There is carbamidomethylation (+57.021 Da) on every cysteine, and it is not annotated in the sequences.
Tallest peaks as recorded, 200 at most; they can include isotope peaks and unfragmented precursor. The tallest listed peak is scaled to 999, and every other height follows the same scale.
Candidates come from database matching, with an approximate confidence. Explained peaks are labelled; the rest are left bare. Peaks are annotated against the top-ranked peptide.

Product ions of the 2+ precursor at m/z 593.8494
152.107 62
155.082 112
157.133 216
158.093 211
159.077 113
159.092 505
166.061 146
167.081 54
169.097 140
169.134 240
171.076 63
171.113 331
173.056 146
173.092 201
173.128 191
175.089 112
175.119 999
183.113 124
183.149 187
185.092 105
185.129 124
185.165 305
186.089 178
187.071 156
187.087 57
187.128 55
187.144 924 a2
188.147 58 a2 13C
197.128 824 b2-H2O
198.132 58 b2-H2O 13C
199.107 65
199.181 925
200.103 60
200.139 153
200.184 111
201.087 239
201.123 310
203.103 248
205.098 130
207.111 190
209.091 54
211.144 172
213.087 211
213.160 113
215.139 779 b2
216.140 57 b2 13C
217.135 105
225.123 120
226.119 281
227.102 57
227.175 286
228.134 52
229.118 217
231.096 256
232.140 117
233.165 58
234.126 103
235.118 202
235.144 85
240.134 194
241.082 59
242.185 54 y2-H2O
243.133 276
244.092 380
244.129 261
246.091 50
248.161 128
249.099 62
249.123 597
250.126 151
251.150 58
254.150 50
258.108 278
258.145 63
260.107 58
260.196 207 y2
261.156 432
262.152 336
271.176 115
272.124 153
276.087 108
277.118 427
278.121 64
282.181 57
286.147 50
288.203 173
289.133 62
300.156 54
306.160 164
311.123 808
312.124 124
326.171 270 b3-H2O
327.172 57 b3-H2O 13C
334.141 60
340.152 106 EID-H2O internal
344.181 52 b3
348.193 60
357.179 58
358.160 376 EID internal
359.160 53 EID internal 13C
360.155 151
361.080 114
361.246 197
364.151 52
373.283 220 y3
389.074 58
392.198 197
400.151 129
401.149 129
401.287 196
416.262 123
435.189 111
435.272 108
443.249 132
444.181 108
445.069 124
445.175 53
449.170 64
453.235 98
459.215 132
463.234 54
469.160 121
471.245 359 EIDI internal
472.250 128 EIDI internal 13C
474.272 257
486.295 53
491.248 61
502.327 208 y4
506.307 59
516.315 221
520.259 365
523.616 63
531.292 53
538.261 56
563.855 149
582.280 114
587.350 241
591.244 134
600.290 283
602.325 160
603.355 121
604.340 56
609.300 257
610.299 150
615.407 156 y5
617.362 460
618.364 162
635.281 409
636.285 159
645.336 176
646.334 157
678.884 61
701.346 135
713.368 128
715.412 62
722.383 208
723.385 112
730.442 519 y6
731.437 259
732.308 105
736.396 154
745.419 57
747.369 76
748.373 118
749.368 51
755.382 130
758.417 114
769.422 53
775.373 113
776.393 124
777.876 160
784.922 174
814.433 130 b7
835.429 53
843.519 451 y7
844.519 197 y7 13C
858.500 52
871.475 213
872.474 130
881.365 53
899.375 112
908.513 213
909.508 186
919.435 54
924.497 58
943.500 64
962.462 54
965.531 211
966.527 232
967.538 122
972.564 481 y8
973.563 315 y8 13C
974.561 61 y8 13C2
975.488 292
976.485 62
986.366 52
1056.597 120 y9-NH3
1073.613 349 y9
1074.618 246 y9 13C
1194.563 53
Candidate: ITEIDIEILK
Match confidence: almost certain, 99%
Molecular formula: C54H95N11O18 | Intensity explained: 22% | Bonds covered: 8 of 9 | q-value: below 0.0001 | Protein match: Membrane fusion protein (MFP) family protein (SPO3729, Q5LM35) | Residues: 236-245 | Measured neutral mass: 1185.684 Da

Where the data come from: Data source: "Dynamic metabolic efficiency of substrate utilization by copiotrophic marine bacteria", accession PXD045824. The study covers Alteromonas macleodii and Ruegeria pomeroyi DSS-3. Two copiotrophic marine bacteria, Ruegeria pomeroyi DSS-3 and Alteromonas macleodii MIT1002, were grown in batch culture on glucose, acetate, or both at equal carbon equivalents. Growth, uptake, respiration and gene and protein expression were followed through the growth cycle to understand determinants of bacterial growth and carbon use efficiency. Proteomes of biological triplicates were measured by label-free LC-MS/MS. The protease used was trypsin. Acquisition was done on Orbitrap Fusion.